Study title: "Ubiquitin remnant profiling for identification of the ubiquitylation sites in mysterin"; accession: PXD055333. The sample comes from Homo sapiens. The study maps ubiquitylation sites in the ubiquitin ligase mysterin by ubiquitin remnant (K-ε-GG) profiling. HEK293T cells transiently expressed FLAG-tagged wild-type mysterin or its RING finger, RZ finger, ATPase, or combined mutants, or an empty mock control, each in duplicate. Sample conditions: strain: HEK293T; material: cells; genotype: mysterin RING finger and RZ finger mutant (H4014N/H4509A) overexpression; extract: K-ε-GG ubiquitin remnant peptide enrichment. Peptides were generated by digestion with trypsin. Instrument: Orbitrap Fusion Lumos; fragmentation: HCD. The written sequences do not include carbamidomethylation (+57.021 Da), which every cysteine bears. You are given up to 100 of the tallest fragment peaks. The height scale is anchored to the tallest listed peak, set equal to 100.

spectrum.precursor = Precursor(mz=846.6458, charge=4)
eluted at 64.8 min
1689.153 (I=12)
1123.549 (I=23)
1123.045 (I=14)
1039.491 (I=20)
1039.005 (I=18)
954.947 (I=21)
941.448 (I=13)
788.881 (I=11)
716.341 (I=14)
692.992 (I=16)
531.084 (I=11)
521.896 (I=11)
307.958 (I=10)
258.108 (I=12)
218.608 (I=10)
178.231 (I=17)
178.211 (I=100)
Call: DAAAGPDVGAAGDAPAPAPNK(gg)DGDAGVGSGHWELR (toss-up)
Observed mass: 3382.554 Da
Labelled peaks:
941.448	y8
954.947	y17++
1039.005	y19++
692.992	y19+++
1123.045	y21++
258.108	b3
1123.549	y21++ isotope